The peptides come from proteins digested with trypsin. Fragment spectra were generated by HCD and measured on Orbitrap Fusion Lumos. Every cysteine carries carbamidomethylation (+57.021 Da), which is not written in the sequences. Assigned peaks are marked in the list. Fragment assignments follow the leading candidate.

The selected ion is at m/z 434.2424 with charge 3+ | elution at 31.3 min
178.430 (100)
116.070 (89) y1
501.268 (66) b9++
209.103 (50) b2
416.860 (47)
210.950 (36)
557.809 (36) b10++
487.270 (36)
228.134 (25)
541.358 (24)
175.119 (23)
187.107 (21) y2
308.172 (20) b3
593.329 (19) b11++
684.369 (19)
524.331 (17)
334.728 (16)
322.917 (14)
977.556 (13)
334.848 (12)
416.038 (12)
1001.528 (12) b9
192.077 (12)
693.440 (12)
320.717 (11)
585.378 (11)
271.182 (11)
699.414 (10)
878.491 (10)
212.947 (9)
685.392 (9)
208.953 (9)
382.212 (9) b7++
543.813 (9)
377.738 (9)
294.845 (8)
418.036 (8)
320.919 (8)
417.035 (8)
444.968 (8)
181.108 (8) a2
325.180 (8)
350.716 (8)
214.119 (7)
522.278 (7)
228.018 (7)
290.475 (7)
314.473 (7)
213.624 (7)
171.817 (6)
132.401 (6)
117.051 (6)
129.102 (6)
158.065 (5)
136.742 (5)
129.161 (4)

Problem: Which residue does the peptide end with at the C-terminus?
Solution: Proline, symbol P.

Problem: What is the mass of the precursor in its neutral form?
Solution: Evaluating 3 × (m/z − 1.00728) gives 1299.705 Da.

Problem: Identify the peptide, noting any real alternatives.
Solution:
  AHVDALRTHLAP, 99%

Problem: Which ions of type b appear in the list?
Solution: b2, b3, b7, b9, b10 and b11.